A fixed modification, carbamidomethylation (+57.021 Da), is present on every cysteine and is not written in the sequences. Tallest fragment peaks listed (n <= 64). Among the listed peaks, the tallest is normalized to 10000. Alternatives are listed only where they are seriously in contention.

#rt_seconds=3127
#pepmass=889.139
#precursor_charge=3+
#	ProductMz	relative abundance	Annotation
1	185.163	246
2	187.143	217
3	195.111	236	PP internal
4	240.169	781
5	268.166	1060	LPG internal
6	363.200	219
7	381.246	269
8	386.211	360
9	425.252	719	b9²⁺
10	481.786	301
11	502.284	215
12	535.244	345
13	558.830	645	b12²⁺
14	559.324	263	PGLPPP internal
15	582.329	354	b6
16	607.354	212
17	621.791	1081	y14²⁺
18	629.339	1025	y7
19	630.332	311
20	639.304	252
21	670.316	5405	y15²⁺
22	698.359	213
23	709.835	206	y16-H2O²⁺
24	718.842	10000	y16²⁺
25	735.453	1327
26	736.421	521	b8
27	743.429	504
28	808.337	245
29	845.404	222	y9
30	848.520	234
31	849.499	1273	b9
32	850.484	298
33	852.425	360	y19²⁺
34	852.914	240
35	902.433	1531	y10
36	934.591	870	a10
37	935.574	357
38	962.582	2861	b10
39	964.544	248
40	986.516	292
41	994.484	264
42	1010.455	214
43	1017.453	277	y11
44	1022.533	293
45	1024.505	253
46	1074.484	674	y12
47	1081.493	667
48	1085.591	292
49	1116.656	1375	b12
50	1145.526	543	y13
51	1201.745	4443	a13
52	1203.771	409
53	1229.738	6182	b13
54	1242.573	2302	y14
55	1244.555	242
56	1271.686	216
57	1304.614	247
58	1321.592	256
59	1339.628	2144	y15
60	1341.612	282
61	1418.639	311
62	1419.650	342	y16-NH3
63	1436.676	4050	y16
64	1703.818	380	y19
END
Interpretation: GRPASLPGLLPGLPPPAGDGSEPTAGGAR - near certain, 99%
Modified residues: none
Calculated monoisotopic mass: 2664.3984 Da
Explained intensity: 82%
Bonds covered: 14 of 28
Protein: Uncharacterized protein (FRAAL1216, Q0RRE2)
Position in protein: 167-195
Protein's organism: Frankia alni
Residues whose order the peaks leave open: G1-L6, P7-G8, P11-G12, S21-E22, P23-R29

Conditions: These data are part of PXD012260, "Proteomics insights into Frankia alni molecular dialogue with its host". Organism of origin: Frankia alni ACN14a. The digestion used trypsin. Data acquired on Q Exactive.